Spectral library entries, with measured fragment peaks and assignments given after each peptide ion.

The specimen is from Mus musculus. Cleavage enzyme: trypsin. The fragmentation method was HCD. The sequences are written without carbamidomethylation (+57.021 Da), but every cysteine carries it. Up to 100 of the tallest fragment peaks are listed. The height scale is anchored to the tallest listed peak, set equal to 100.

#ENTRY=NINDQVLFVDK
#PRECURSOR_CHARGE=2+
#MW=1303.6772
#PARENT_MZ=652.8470
101.071 7 (Imm-Q)
102.055 5
110.072 17
115.087 4
120.081 19 (Imm-F)
123.117 9
128.107 4
129.102 30 (y1-H2O)
130.086 11 (y1-NH3)
136.076 20
141.102 10
143.118 8
147.113 28 (y1)
155.118 15
159.091 6
166.159 3
169.134 5
171.112 6
173.128 8
175.119 14
183.113 17
183.149 5
185.165 3
187.108 3
187.144 4
197.129 5
199.181 4
200.139 100 (a2)
201.123 7
202.083 3
202.107 16
210.025 4
211.107 4 (b2-NH3)
211.144 3
213.160 4
215.139 3
226.118 8
227.102 5
228.135 22 (b2)
228.171 3
229.118 3
230.078 4
242.150 4
244.093 5
244.166 6
246.181 11
261.160 4
262.139 16 (y2)
269.161 7
284.186 5
284.682 7
301.187 6
325.187 3
325.723 3
331.169 5
342.179 3 (b3)
343.161 4 (IND internal)
355.161 6
358.135 9 (NDQ internal)
359.029 3
361.208 10 (y3)
407.109 4
440.182 3 (b4-NH3)
457.203 10 (b4)
469.242 9
485.287 6
500.261 5
508.278 20 (y4)
553.270 3
568.349 7
570.287 6
581.271 3
582.319 3
599.271 6
605.283 4
621.364 16 (y5)
678.316 3
684.331 3 (b6)
700.353 3
712.363 5
717.357 3
720.432 8 (y6)
757.397 10
791.391 3
831.455 4 (y7-NH3)
832.415 3
848.492 5 (y7)
857.417 3
869.466 3
879.417 3
900.924 5
905.470 4
922.948 4
937.475 7
963.516 8 (y8)
964.508 4
1018.539 4
1060.530 3 (y9-NH3)
1077.555 24 (y9)
1200.617 4
$$$$
Est. probability: 0.99

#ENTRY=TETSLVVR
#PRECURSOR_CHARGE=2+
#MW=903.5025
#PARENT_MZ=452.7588
70.066 45
72.081 100 (Imm-V)
74.061 10 (a1)
84.045 15 (Imm-E-H2O)
84.081 29
86.097 72 (Imm-L/I)
87.056 7
101.071 7
102.055 25 (Imm-E)
104.053 55
110.071 71
112.087 6 (Imm-R-NH3)
115.087 5
116.071 6
117.066 6
120.081 25
127.087 6
128.107 5
129.102 55
130.086 23
133.043 9
136.076 63
140.071 6
143.118 14
145.061 10
147.113 36
155.081 11
155.118 8
157.097 27
157.134 6
158.093 7 (y1-NH3)
159.076 5
168.066 5
169.133 10
171.113 12
173.092 7
173.128 7
175.119 64 (y1)
183.076 6
183.112 16
185.092 7
185.165 7
187.071 10
187.107 5
189.124 5
197.127 9
201.068 8
201.123 11
203.102 34 (a2)
211.070 4
211.144 5
213.087 4 (b2-H2O)
213.160 7
215.139 6
216.098 8
216.491 13
225.123 5
229.129 5
231.096 18 (b2)
234.088 4
235.119 5
237.160 6
244.093 12
246.090 6
246.153 8
258.144 9
261.661 6
268.165 4
272.160 8
274.187 4 (y2)
286.139 25
288.203 10
290.171 14
304.161 9
345.223 16
371.228 16
373.255 5 (y3)
378.202 18
383.196 4
385.212 8
387.186 6
399.223 6
409.870 5
418.198 6
425.261 8
435.226 4
458.308 17
459.227 5
484.310 9
486.339 4 (y4)
522.314 7
573.370 5 (y5)
600.241 5
604.790 5
605.299 5
618.340 17
674.417 15 (y6)
755.397 4
769.440 4
804.416 5
$$$$
Est. probability: 0.99

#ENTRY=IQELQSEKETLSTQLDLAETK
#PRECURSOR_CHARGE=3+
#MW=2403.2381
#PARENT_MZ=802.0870
175.119 23
187.144 8 (TL-CO internal)
197.128 10 (TL-H2O internal)
199.108 7
201.123 10 (LS internal)
215.139 9 (TL internal)
225.098 9
225.124 23 (b2-NH3)
230.114 9 (TQ internal)
242.150 67 (b2)
248.161 24 (y2)
253.093 50
258.108 12 (QE internal)
272.171 7
302.810 8
304.161 29
359.193 8 (y3-H2O)
366.176 21
371.193 46 (b3)
377.203 11 (y3)
448.241 19 (y4)
480.220 24
484.280 14 (b4)
561.324 26 (y5)
578.348 9
584.795 8 (b10-H2O²⁺)
593.305 21
612.333 9 (b5)
643.847 7
658.345 11 (y6-H2O)
660.808 7
670.339 8
676.350 37 (y6)
677.908 7
687.308 8
688.338 10
746.416 7
757.359 8
770.878 7
784.417 15
785.379 9
789.434 61 (y7)
792.891 19
793.369 23
793.899 20
796.076 7 (precursor-H2O³⁺)
817.392 10
828.402 9 (b7)
844.410 11
858.891 7
896.953 8 (y16²⁺)
898.912 13
899.429 9
900.480 14
907.423 100
917.493 30 (y8)
918.484 11
927.438 7
945.450 10
951.971 8
952.479 16 (y17-NH3²⁺)
959.490 10
960.980 11 (y17²⁺)
961.521 20
963.966 18
1012.475 11
1017.541 15 (y18²⁺)
1018.542 39 (y9)
1020.988 54
1026.491 8
1033.527 7
1043.484 12
1052.512 9
1055.527 12
1056.491 7
1058.523 9
1064.028 7
1069.532 11
1073.054 12 (y19-H2O²⁺)
1077.529 32
1082.061 36 (y19²⁺)
1083.536 9
1088.542 7 (y10-NH3)
1089.540 11
1090.573 12
1105.575 59 (y10)
1107.561 9
1115.530 7
1137.557 11 (y20-NH3²⁺)
1146.573 9
1169.573 8 (b10-NH3)
1186.607 18 (b10)
1187.583 10
1218.655 15 (y11)
1219.641 10
1286.709 13
1299.676 7 (b11)
1319.665 12
1448.718 11
1510.680 11
$$$$
Est. probability: 0.99

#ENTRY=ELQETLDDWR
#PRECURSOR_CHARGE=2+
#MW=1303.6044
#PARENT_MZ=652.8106
101.071 35 (Imm-Q)
102.055 13 (a1)
110.072 100
120.081 45
123.117 13
129.066 11
129.102 53
130.087 21
136.076 43
143.118 28
147.113 39
159.092 14 (Imm-W)
159.113 8
169.134 21
171.112 19
173.129 14
174.088 14
175.119 42 (y1)
183.149 9
185.092 22
187.144 11
195.076 13
196.145 14
197.129 38
199.181 8
201.123 18
202.083 17
202.107 29
212.103 10
213.087 73
215.139 54 (a2)
217.135 11
224.139 8
225.123 23 (b2-H2O)
229.119 9
234.145 25
241.081 10
242.149 14
243.134 16 (b2)
244.166 35
245.127 11
251.150 13
258.108 14
278.153 17
280.166 13
284.187 9
284.682 10
288.203 17
297.157 10
298.177 14
315.167 11
325.187 16
326.170 24
331.169 17
333.213 12
345.168 10
353.182 31 (b3-H2O)
359.028 9
359.168 10
361.198 72 (y2)
393.261 9
401.707 13
408.226 23
476.224 16 (y3)
478.244 14
485.291 9
493.205 13
506.238 10
511.791 45
517.281 14
522.742 17 (y8-H2O²⁺)
531.277 26
555.294 11
565.270 9
568.346 15
569.338 9
591.251 29 (y4)
634.333 11
643.314 13
643.839 12
644.349 9
648.333 10
658.386 11
704.337 23 (y5)
733.427 11
757.459 24
802.411 8
805.383 36 (y6)
811.397 12
850.391 25
869.471 8
885.515 29
916.425 9
923.489 11
924.486 17
934.428 28 (y7)
961.423 14
978.456 9
1022.565 8
1062.483 12 (y8)
$$$$
Est. probability: 0.99